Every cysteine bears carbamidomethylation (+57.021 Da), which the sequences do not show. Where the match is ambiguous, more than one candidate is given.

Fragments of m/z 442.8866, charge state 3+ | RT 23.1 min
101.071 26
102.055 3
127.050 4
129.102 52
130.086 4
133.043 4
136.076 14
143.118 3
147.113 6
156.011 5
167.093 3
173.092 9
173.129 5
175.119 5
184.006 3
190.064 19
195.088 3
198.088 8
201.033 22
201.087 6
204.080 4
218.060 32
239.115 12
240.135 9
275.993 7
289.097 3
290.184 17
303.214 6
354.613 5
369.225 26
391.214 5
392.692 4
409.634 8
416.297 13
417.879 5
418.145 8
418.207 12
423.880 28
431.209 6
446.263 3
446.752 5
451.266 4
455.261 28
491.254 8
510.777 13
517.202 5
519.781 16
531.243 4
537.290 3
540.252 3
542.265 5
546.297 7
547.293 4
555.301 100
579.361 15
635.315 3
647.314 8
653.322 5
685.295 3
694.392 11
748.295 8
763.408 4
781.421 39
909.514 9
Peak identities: y1 147.11 | y2 303.21 | y3 416.30 | y4 579.36 | y4++ 290.18 | y5 694.39 | y6 781.42 | y6++ 391.21 | y7 909.51 | y7++ 455.26 | y8++ 519.78 | y9++ 555.30 | y10++ 635.32 | y10+++ 423.88 | b2 218.06 | b3 289.10 | b7 748.30 | y1-H2O 129.10 | y1-NH3 130.09 | y6-H2O 763.41 | y7-NH3++ 446.75 | y8-H2O++ 510.78 | y9-H2O++ 546.30 | a2 190.06 | internal AE-CO 173.09 | internal AE 201.09 | immonium E 102.06 | immonium C(cam) 133.04 | immonium Y 136.08
Suggested sequence: GCAEKSDYIRK, confident, 99%
Formula: C55H91N17O19S | Mass error: -1.4 ppm | Share of listed intensity explained: 66% | Taxon: Homo sapiens | Neutral mass: 1325.638 Da | Order not fixed by the main ion series: none

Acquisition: Source organism: Homo sapiens. The digesting enzyme was trypsin. For these spectra the fragmentation method was HCD.